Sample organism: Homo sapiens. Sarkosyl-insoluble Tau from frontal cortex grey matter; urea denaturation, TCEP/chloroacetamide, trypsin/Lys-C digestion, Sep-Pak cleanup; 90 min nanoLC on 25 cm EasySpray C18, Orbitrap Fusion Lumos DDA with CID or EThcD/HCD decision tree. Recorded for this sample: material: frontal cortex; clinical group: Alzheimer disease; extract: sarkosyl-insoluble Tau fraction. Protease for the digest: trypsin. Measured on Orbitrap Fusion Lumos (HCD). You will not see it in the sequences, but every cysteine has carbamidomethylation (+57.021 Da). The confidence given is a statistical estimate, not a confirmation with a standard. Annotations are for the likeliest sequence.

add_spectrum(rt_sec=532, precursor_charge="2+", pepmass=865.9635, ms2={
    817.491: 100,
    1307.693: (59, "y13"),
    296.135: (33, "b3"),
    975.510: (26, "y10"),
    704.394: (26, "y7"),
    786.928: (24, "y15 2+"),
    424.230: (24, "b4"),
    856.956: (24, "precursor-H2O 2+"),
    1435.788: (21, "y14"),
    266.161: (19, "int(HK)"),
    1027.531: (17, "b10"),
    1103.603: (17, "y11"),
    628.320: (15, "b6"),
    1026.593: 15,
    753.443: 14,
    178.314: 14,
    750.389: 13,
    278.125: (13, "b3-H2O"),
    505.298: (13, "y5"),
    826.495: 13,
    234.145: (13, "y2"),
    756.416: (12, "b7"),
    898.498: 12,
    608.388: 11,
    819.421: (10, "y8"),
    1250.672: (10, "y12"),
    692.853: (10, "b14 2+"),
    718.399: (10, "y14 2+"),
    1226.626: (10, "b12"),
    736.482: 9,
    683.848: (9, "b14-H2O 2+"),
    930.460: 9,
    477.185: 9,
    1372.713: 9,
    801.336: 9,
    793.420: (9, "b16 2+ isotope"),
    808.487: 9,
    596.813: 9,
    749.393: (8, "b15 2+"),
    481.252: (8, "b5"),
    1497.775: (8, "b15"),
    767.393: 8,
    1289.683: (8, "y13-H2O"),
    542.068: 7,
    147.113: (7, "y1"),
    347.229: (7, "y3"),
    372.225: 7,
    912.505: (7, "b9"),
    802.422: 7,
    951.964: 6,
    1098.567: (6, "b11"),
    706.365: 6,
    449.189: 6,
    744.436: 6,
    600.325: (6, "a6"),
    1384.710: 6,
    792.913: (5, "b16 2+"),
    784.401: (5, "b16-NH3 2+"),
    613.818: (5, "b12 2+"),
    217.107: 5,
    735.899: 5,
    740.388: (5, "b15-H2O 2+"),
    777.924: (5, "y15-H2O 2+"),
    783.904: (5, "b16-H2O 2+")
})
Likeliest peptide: SAHKGFKGVDAQGTLSK
Estimated confidence: 0.99
Next best: nothing close
Modifications: none; Molecular formula: C75H123N23O24; Precursor error: +0.8 ppm; Backbone bonds with an ion: 13 of 16; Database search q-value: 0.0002; Organism: Homo sapiens; Neutral mass: 1729.912 Da; Residues the ladder does not order: S1-A2, G8-V9, G13-T14